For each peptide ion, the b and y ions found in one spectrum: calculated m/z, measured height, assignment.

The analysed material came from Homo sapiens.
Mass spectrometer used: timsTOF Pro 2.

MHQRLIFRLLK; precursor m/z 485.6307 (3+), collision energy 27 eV
[1082.604]=26 [b8]
[902.619]=18 [y7]
[789.535]=27 [y6]
[779.435]=54 [b6]
[676.450]=29 [y5]
[666.350]=17 [b5]
[662.422]=100 [y10++]
[654.890]=40 [b10++]
[598.348]=41 [b9++]
[593.893]=84 [y9++]
[553.266]=39 [b4]
[541.806]=41 [b8++]
[529.863]=17 [y8++]
[529.382]=27 [y4]
[333.679]=42 [b5++]
[277.137]=45 [b4++]
[269.107]=51 [b2]

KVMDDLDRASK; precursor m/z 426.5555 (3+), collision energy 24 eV
[1050.488]=38 [y9]
[919.448]=26 [y8]
[817.376]=42 [b7]
[804.421]=50 [y7]
[689.394]=55 [y6]
[589.265]=48 [b5]
[576.310]=65 [y5]
[575.282]=100 [y10++]
[566.277]=49 [b10++]
[525.748]=54 [y9++]
[487.242]=64 [b8++]
[474.238]=26 [b4]
[461.283]=54 [y4]
[460.228]=26 [y8++]
[402.714]=61 [y7++]
[345.201]=87 [y6++]
[305.182]=35 [y3]

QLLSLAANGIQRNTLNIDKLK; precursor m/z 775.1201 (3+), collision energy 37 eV
[1041.605]=66 [y19++]
[985.063]=99 [y18++]
[968.534]=17 [b18++]
[941.547]=100 [y17++]
[885.005]=82 [y16++]
[868.489]=34 [b9]
[849.487]=90 [y15++]
[813.968]=86 [y14++]
[730.446]=42 [y6]
[442.266]=23 [b4]
[355.234]=60 [b3]